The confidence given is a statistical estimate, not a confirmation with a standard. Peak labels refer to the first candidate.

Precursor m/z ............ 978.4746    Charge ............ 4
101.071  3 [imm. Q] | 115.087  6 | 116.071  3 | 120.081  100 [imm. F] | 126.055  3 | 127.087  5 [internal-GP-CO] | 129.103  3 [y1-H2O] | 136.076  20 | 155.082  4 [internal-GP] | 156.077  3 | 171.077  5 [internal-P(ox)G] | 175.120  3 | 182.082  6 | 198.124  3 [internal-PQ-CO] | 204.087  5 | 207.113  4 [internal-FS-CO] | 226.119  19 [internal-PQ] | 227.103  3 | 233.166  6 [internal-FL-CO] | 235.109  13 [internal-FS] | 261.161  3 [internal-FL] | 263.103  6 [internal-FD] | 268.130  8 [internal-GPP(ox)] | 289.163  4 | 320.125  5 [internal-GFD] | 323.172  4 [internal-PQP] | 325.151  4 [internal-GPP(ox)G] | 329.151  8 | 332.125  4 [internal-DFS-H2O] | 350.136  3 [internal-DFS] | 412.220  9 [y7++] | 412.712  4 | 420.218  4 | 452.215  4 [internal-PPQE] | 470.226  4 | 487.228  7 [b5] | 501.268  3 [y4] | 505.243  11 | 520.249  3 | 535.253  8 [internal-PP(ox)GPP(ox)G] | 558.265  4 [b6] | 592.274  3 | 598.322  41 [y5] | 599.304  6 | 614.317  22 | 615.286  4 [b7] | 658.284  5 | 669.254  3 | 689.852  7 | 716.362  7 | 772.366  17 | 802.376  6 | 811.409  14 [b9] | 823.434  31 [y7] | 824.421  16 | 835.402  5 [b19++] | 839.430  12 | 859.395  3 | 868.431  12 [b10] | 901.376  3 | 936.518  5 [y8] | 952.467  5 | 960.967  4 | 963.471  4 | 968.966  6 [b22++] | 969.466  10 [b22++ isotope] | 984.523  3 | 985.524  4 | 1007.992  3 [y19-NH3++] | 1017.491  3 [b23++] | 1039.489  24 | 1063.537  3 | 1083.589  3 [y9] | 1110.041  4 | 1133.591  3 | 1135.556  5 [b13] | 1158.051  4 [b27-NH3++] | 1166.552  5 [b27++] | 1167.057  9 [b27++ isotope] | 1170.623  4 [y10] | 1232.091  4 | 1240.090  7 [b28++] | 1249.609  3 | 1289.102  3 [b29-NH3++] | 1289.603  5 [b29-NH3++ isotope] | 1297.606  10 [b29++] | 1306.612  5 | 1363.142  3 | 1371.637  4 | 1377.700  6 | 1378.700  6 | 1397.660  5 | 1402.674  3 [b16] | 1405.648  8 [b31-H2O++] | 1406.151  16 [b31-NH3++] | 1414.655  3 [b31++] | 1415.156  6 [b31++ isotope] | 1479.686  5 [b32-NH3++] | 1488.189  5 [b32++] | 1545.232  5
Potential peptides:
#1 GRTGDAGPVGPP(ox)GPP(ox)GP(ox)PGP(ox)PGPPSGGFDFSFLPQPPQEK - 0.10
#2 GRTGDAGPVGPP(ox)GP(ox)PGP(ox)PGPP(ox)GPPSGGFDFSFLPQPPQEK - 0.10
#3 GRTGDAGPVGPP(ox)GP(ox)PGPP(ox)GP(ox)PGPPSGGFDFSFLPQPPQEK - 0.10
#4 other - 0.70
Positional isomers that this scan does not fully resolve.
Precursor neutral mass: 3909.869 Da

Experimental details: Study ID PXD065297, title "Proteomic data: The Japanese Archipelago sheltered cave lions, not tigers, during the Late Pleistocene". Large felid subfossils from the Japanese Archipelago, long assumed to be tigers, were examined by ancient DNA, palaeoproteomics and radiocarbon dating to resolve their identity. Palaeoproteomics checked ancient bone peptides for lion- or tiger-diagnostic variants, using reference proteomes generated from bones of a modern museum lion and tiger; these runs are the modern reference specimens. Experimental condition: organism: Panthera tigris; material: bone; setting: modern museum specimen; extract: ammonium bicarbonate extraction, trypsin digestion. Digestion enzyme: trypsin. Measured on Orbitrap Exploris 480 (HCD).